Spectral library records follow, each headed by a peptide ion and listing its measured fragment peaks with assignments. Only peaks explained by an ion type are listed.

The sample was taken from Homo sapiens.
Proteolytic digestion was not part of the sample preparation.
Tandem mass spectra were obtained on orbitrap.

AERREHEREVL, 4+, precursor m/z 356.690
ion 132.102: 4 y1
ion 257.149: 2 b4^2
ion 260.469: 1 b6^3
ion 454.722: 2 b7^2
ion 642.331: 3 b5
ion 1047.507: 8 b8-17
ion 1064.536: 33 b8
ion 1165.584: 100 a9
ion 1176.556: 4 b9-17
ion 1193.580: 29 b9
ID confidence: very strong, 99%

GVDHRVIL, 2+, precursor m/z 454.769
ion 129.103: 100 a2
ion 132.102: 6 y1
ion 157.098: 13 b2
ion 225.099: 2 int. DH-28
ion 245.187: 3 y2
ion 253.094: 3 int. DH
ion 294.168: 6 int. HR
ion 393.236: 5 int. HRV
ion 409.195: 12 int. DHR
ion 483.330: 2 y4-17
ion 500.357: 14 y4
ion 506.321: 7 int. HRVI
ion 508.264: 9 int. VDHR
ion 537.291: 3 a5
ion 548.256: 2 b5-17
ion 565.285: 47 b5
ion 620.390: 3 y5-17
ion 636.359: 32 a6
ion 637.416: 87 y5
ion 647.328: 3 b6-17
ion 664.354: 25 b6
ion 734.432: 3 y6-18
ion 749.441: 14 a7
ion 752.443: 50 y6
ion 777.438: 7 b7
ion 851.510: 2 y7
ion 908.534: 7 prec
ID confidence: very strong, 99%

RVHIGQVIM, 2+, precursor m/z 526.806
ion 150.059: 5 y1
ion 186.088: 3 int. GQ
ion 223.156: 3 int. HI-28
ion 251.151: 3 int. HI
ion 253.664: 2 b4^2
ion 263.143: 4 y2
ion 285.157: 1 int. GQV
ion 299.172: 2 int. IGQ
ion 365.241: 2 a3
ion 393.237: 13 b3
ion 478.326: 4 a4
ion 506.321: 5 b4
ion 563.342: 24 b5
ion 663.407: 42 a6
ion 674.374: 2 b6-17
ion 691.402: 100 b6
ion 762.475: 55 a7
ion 790.471: 23 b7
ID confidence: very strong, 99%

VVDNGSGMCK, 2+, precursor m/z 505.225
ion 129.103: 100 y1-18
ion 130.087: 10 y1-17
ion 147.113: 15 y1
ion 171.150: 83 a2
ion 187.109: 4 int. VD-28
ion 199.145: 13 b2
ion 215.103: 3 int. VD
ion 230.078: 5 int. DN
ion 232.112: 3 y2-18
ion 250.123: 19 y2
ion 287.100: 3 int. DNG
ion 292.079: 4 int. GMC
ion 381.164: 9 y3
ion 438.186: 22 y4
ion 525.218: 11 y5
ion 582.239: 19 y6
ion 679.255: 5 y7-17
ion 696.283: 30 y7
ion 793.301: 6 y8-18
ion 794.284: 13 y8-17
ion 811.310: 59 y8
ion 893.355: 3 y9-17
ion 910.379: 20 y9
ID confidence: very strong, 99%

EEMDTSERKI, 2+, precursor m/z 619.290
ion 189.088: 5 int. TS
ion 217.083: 7 int. DT
ion 231.098: 46 a2
ion 241.083: 18 b2-18
ion 247.075: 11 int. MD
ion 259.093: 32 b2
ion 260.198: 5 y2
ion 286.153: 5 int. ER
ion 367.215: 6 y6^2
ion 372.123: 6 b3-18
ion 373.184: 5 int. SER
ion 416.299: 16 y3
ion 474.233: 4 int. TSER
ion 501.280: 6 int. SERK
ion 545.343: 12 y4
ion 545.766: 5 y9-18^2
ion 632.374: 44 y5
ion 715.416: 6 y6-18
ion 716.396: 6 y6-17
ion 733.422: 87 y6
ion 830.441: 13 y7-18
ion 831.425: 7 y7-17
ion 848.452: 100 y7
ion 961.476: 8 y8-18
ion 979.490: 90 y8
ion 1088.470: 4 b9-18
ion 1108.535: 8 y9
ID confidence: very strong, 99%

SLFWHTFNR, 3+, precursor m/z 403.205
ion 120.081: 46 imm F
ion 158.093: 2 y1-17
ion 159.092: 25 imm W
ion 173.129: 99 a2
ion 175.119: 10 y1
ion 201.124: 6 b2
ion 211.119: 1 int. HT-28
ion 221.128: 3 int. TF-28
ion 239.115: 7 int. HT
ion 249.125: 2 int. TF
ion 272.136: 6 y2-17
ion 289.163: 3 y2
ion 306.161: 13 int. FW-28
ion 324.147: 12 int. WH
ion 334.155: 2 int. FW
ion 419.205: 3 y3-17
ion 421.707: 3 y6-18^2
ion 436.231: 15 y3
ion 471.216: 5 int. FWH
ion 500.227: 2 int. HTFN
ion 519.270: 4 y4-18
ion 520.252: 3 y4-17
ion 537.280: 61 y4
ion 656.328: 48 y5-18
ion 657.313: 8 y5-17
ion 674.339: 100 y5
ion 860.419: 16 y6
ion 1007.489: 3 y7
ID confidence: very strong, 99%